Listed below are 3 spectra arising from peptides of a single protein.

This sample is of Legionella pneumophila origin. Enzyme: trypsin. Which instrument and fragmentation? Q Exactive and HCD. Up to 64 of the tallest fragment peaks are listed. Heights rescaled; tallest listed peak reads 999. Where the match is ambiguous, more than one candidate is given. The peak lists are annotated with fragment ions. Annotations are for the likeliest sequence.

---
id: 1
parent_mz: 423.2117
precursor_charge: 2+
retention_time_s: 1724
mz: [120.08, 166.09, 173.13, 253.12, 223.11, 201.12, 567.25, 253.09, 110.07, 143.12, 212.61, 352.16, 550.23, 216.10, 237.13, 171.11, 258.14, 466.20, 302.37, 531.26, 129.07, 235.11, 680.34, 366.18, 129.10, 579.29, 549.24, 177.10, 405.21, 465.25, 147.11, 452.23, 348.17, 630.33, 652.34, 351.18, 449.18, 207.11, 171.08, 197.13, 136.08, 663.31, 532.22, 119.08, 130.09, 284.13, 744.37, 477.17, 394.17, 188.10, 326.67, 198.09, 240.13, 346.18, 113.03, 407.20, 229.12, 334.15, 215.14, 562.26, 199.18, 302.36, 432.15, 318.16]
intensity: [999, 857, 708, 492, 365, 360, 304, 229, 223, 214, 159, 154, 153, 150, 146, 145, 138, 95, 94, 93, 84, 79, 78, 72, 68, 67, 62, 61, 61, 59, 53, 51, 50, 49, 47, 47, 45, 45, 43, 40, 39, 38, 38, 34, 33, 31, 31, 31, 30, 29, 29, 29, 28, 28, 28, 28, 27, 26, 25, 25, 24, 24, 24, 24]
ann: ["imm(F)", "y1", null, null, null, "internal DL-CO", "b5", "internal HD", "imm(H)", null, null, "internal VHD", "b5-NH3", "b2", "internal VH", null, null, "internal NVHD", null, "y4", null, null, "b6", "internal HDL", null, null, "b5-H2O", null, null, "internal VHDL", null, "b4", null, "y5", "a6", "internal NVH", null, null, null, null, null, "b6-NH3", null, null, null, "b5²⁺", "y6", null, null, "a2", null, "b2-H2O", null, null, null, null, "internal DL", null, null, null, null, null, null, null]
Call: TNVHDLF
Estimated probability: 99%

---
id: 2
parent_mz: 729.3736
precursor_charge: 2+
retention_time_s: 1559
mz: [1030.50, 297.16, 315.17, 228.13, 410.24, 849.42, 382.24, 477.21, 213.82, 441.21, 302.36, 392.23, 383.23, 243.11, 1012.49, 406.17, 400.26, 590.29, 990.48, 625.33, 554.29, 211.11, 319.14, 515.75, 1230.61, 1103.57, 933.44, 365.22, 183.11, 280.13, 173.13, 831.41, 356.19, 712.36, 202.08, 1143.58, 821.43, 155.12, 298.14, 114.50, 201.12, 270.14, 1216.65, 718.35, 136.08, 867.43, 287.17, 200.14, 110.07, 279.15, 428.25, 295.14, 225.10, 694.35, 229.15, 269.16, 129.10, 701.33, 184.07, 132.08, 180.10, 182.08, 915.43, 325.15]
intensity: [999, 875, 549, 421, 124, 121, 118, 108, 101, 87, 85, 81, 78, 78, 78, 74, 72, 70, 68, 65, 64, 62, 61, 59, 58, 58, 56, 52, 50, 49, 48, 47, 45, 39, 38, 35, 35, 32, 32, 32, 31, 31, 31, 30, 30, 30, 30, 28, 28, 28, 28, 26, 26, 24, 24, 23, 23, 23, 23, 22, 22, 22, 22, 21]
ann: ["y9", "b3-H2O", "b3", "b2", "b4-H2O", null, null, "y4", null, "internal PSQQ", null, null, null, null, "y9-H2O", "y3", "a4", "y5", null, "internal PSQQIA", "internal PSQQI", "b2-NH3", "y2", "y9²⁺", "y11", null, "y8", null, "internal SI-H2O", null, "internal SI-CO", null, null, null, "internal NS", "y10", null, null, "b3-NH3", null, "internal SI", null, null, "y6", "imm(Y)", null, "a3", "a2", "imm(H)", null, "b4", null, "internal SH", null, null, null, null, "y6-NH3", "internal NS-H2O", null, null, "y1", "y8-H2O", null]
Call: LNSIPSQQIASHY
Estimated probability: 99%

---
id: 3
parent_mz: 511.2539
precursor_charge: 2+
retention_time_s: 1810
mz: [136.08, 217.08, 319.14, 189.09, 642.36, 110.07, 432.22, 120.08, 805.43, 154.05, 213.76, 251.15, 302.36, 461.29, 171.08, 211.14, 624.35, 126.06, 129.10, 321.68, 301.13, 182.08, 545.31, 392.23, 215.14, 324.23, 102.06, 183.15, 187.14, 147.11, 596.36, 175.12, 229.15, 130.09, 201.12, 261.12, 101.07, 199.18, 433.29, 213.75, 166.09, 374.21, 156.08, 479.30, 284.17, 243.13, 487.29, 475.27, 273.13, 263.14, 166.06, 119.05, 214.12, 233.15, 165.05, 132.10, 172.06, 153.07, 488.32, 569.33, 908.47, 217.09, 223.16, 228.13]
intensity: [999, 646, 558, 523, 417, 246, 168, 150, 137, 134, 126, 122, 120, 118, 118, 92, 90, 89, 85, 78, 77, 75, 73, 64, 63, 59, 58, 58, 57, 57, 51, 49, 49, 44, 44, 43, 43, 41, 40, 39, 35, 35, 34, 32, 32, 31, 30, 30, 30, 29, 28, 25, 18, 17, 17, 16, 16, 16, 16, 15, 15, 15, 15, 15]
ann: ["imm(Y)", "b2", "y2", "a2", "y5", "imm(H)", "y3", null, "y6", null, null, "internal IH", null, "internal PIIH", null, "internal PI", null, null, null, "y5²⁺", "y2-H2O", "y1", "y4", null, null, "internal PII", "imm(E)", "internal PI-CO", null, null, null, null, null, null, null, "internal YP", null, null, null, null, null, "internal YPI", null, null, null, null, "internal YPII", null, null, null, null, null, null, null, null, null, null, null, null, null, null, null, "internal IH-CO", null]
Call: SEYPIIHY
Estimated probability: 99%

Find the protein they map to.
Calmodulin-dependent glutamylase SidJ (sidJ, Q5ZTK6).

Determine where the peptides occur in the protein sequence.
LNSIPSQQIASHY (160-172), SEYPIIHY (220-227), TNVHDLF (469-475).

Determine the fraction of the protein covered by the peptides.
Covered: 28 of 873 residues = 3%.